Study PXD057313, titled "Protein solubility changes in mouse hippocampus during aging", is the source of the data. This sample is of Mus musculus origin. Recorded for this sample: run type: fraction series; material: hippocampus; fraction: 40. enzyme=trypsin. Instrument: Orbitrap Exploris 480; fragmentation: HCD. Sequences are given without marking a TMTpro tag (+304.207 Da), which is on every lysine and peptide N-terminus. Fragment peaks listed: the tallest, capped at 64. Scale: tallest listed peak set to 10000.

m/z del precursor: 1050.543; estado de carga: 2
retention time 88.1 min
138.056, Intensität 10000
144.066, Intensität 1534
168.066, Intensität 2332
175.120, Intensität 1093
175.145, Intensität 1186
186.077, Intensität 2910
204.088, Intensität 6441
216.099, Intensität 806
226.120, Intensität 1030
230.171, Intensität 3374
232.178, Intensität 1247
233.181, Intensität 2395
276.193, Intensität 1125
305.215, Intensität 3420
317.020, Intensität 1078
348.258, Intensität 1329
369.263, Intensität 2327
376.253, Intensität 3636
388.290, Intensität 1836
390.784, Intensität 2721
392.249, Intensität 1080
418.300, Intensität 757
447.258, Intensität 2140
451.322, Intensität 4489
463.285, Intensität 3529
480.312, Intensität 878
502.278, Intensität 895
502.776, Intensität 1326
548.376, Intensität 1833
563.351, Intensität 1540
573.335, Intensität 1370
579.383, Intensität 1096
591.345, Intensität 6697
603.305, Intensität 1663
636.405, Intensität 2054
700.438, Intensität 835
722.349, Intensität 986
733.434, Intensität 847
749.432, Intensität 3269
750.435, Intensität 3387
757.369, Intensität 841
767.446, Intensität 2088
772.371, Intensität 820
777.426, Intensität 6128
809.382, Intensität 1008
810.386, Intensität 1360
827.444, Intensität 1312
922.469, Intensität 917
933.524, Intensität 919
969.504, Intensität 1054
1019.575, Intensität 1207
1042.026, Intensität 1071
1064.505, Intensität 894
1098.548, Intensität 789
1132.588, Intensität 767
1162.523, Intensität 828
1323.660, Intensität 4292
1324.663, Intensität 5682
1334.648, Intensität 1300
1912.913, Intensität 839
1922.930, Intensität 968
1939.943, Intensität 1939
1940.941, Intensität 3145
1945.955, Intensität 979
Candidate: ASQWPQESDMGQK
Conf.: 0.99
Mods: only the fixed ones
Theoretical neutral mass: 2099.0603 Da
Share of listed intensity explained: 40%
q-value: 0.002
Protein's organism: Mus musculus
Order not shown by the fragments: P5-Q6, S8-D9
Ion assignments: {"305.22": "whole tag", "348.26": "a1", "376.25": "b1", "451.32": "y1", "463.29": "b2", "563.35": "a3", "573.34": "b3-H2O", "579.38": "y2", "591.35": "b3", "636.41": "y3", "749.43": "y4-H2O", "767.45": "y4", "777.43": "b4", "969.50": "y6", "1042.03": "parent-NH3++", "1098.55": "y7", "1323.66": "y9", "1324.66": "y9 M+1"}